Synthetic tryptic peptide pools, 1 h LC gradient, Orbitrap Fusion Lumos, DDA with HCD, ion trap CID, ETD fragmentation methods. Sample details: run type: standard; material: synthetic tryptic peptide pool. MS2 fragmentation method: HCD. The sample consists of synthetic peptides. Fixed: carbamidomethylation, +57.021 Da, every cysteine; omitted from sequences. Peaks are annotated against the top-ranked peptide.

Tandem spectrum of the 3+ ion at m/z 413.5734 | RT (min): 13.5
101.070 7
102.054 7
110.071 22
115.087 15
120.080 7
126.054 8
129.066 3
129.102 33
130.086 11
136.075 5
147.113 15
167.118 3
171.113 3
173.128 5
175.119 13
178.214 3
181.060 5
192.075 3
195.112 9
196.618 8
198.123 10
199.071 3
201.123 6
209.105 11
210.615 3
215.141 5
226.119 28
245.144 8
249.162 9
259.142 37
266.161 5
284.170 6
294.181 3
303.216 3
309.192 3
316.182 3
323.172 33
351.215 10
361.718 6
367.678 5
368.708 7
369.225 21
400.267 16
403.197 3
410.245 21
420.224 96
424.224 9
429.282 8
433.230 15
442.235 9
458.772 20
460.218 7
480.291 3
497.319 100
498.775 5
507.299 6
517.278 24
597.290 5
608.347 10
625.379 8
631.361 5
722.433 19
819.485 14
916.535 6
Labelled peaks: 147.113: y1 +K | 303.216: y2 +R | 400.267: y3 +P | 497.319: y4 +P | 249.162: y4++ | 625.379: y5 +Q | 722.433: y6 +P | 361.718: y6++ | 819.485: y7 +P | 410.245: y7++ | 916.535: y8 +P | 458.772: y8++ | 507.299: y9++ +P | 226.119: b2 +PQ | 323.172: b3 +P | 420.224: b4 +P | 517.278: b5 +P | 129.102: y1-H2O | 130.086: y1-NH3 | 480.291: y4-NH3 | 608.347: y5-NH3 | 403.197: b4-NH3 | 198.123: a2 | 167.118: internal PP-CO | 195.112: internal PP | 351.215: internal PPR | 101.070: imm. Q
Top hit: PQPPPPQPPRK
P(correct): 99%
Formula: C57H91N17O14
Calculated mass: 1237.6931 Da
Mass error: +4.2 ppm
Neutral mass: 1237.698 Da
Peptide ends: one end was not made by the enzyme
Order taken from the database: P1-Q2